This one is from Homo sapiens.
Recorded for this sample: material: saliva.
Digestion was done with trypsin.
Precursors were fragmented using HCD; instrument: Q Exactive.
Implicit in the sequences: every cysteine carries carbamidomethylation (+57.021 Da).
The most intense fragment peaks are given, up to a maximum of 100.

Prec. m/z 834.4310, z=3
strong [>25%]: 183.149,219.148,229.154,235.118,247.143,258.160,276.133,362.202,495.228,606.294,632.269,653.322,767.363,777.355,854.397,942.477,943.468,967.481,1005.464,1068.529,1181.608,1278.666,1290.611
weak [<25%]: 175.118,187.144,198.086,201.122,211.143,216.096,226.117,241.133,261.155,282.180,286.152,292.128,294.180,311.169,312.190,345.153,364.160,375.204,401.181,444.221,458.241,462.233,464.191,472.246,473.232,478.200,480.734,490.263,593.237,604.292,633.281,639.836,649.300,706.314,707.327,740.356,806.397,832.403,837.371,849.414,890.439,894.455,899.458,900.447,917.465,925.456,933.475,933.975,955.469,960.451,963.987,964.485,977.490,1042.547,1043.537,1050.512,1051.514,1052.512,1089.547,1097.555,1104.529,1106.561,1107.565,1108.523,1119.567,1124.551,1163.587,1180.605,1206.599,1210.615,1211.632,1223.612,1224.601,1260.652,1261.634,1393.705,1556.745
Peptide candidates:
1. VFQSLPHENK(carb)PLTLSNYQTNK (90%)
Precursor error: +0.1 ppm | Explained intensity: 53% | From protein: Cystatin-B (CSTB, P04080) | Location: 69-89 | Taxon: Homo sapiens
Labelled peaks: 183.149 is int. LP-CO | 198.086 is int. QS-H2O | 201.122 is int. SL | 211.143 is int. LP | 216.096 is int. QS | 219.148 is a2 | 235.118 is int. PH | 247.143 is b2 | 261.155 is y2 | 276.133 is int. FQ | 286.152 is int. NK(carb) | 292.128 is int. YQ | 294.180 is int. PLT-H2O | 312.190 is int. PLT | 362.202 is y3 | 364.160 is int. PHE | 375.204 is b3 | 444.221 is b4-H2O | 462.233 is b4 | 472.246 is y4-H2O | 473.232 is y4-NH3 | 478.200 is int. PHEN | 490.263 is y4 | 639.836 is y11 2+ | 649.300 is int. PHENK(carb) | 653.322 is y5 | 767.363 is y6 | 837.371 is y7-NH3 | 854.397 is y7 | 955.469 is y16-NH3 2+ | 963.987 is y16 2+ | 964.485 is y16 2+ isotope | 967.481 is y8 | 1050.512 is y9-H2O | 1051.514 is y9-H2O isotope | 1052.512 is b9 | 1068.529 is y9 | 1119.567 is y19-NH3 2+ | 1181.608 is y10 | 1223.612 is b10 | 1260.652 is y11-H2O | 1261.634 is y11-NH3 | 1278.666 is y11